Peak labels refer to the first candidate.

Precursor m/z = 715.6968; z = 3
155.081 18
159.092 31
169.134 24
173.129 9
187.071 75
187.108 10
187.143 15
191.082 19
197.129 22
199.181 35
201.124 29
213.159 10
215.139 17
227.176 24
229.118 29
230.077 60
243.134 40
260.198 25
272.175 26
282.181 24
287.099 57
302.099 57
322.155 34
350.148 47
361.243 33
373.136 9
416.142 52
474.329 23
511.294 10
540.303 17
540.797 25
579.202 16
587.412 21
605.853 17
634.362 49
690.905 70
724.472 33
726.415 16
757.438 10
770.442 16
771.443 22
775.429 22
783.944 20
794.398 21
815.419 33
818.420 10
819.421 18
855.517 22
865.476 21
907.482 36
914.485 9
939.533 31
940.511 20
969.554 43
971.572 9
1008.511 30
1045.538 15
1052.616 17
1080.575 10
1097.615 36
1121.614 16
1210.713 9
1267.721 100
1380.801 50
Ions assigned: immonium W = 159.092 | internal GE = 187.071 | internal LT-CO = 187.143 | internal LT-H2O = 197.129 | internal LL-CO = 199.181 | internal LT = 215.139 | internal LL = 227.176 | b2 = 230.077 | y2 = 260.198 | b3 = 287.099 | internal DGE = 302.099 | internal YW-CO = 322.155 | internal YW = 350.148 | y3 = 361.243 | b4 = 416.142 | y4 = 474.329 | y9-H2O²⁺ = 540.303 | y9-NH3²⁺ = 540.797 | b5 = 579.202 | y5 = 587.412 | y10²⁺ = 605.853 | y11²⁺ = 634.362 | y12²⁺ = 690.905 | y6 = 724.472 | y13-NH3²⁺ = 775.429 | y13²⁺ = 783.944 | y7 = 855.517 | y14²⁺ = 865.476 | y8 = 969.554 | y9 = 1097.615 | y11 = 1267.721 | y12 = 1380.801
Top hit: (carb)-ADGEYWLGLQNMHLLTLK
Match confidence: confident
Also possible: none close
PTMs: carbamylation on the N-terminus | Formula: C97H149N25O28S | Theoretical neutral mass: 2144.0725 Da | Precursor error: -1.8 ppm | Cleavages seen: 15 of 17 | Protein: Microfibril-associated glycoprotein 4 (MFAP4, P55083) | Observed mass: 2144.069 Da | Residues the ladder does not order: A1-D2, L17-K18

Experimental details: Material from Homo sapiens was analysed. The sample: material: lung tissue; clinical group: lung adenocarcinoma tumor; method: nanoLC-MS/MS, Q Exactive Plus, data-dependent, label-free. Digestion protease: trypsin. Which fragmentation method? HCD.